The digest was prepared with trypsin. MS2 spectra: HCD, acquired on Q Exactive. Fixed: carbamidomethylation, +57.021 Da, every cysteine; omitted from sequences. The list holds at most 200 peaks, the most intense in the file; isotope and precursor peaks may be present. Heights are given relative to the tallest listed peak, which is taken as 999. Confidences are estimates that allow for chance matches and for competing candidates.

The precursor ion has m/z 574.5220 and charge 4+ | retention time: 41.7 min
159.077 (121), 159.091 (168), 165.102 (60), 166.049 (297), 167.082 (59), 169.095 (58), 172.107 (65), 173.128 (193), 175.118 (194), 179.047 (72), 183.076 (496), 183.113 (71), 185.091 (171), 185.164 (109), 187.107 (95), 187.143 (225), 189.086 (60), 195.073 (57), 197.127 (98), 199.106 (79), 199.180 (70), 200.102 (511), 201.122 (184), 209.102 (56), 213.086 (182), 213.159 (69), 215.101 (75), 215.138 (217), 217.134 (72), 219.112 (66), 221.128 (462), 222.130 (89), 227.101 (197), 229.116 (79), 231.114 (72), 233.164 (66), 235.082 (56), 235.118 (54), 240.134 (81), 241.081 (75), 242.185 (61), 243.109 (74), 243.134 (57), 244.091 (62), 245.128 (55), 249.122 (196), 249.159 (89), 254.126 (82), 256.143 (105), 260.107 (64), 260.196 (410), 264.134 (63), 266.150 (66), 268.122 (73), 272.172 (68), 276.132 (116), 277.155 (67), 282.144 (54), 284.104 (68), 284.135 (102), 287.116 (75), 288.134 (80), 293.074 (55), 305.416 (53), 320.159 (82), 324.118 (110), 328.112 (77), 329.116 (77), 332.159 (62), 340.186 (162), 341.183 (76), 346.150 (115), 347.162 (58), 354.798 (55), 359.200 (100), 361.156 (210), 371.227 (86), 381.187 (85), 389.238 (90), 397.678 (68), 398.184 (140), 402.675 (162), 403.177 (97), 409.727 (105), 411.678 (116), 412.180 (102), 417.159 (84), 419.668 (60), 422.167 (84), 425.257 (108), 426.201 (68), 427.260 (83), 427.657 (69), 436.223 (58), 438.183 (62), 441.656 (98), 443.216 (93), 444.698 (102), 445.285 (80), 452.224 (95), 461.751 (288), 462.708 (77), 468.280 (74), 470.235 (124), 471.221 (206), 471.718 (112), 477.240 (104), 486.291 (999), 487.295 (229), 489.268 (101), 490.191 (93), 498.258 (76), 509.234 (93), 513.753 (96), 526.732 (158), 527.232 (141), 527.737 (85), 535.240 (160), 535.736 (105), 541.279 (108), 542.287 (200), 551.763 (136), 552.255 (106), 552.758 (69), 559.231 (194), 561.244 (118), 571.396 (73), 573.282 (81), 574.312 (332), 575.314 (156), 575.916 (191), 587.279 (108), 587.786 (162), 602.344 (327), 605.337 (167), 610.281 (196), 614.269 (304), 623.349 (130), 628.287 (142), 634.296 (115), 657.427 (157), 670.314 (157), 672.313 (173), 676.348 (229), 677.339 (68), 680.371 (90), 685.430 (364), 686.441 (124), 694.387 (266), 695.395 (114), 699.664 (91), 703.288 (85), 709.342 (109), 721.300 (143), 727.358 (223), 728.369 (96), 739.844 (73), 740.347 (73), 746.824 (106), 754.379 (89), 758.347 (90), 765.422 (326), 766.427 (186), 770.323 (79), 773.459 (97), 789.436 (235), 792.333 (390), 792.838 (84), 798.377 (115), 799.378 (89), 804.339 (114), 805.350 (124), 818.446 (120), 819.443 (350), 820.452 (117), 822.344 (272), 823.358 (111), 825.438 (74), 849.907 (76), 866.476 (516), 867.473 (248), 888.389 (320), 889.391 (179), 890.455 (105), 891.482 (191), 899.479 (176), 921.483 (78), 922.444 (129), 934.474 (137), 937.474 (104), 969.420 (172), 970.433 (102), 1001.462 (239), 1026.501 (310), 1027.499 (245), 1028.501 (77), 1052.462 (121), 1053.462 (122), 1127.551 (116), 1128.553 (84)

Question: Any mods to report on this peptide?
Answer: No, none.

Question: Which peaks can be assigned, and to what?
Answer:
m/z 260.196: y2 +LK
m/z 389.238: y3 +E
m/z 486.291: y4 +P
m/z 623.349: y5 +H
m/z 694.387: y6 +A
m/z 765.422: y7 +A
m/z 866.476: y8 +T
m/z 1026.501: y9 +C
m/z 513.753: y9(2+)
m/z 1127.551: y10 +T
m/z 200.102: b2 +AQ
m/z 242.185: y2-H2O
m/z 371.227: y3-H2O
m/z 468.280: y4-H2O
m/z 605.337: y5-H2O
m/z 183.076: b2-NH3
m/z 792.333: b14-H2O(2+)
m/z 172.107: a2
m/z 340.186: PEL internal
m/z 381.187: TAAH internal
m/z 398.184: PWN internal
m/z 535.240: PWNH internal
m/z 721.300: PWNHGE internal
m/z 159.091: imm. W
m/z 487.295: y4 M+1
m/z 695.395: y6 M+1
m/z 766.427: y7 M+1
m/z 792.838: b14-H2O(2+) M+1
m/z 867.473: y8 M+1
m/z 1027.499: y9 M+1
m/z 1028.501: y9 M+2
m/z 1128.553: y10 M+1

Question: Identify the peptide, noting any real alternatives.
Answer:
1) AQPWNHGETFTCTAAHPELK	99%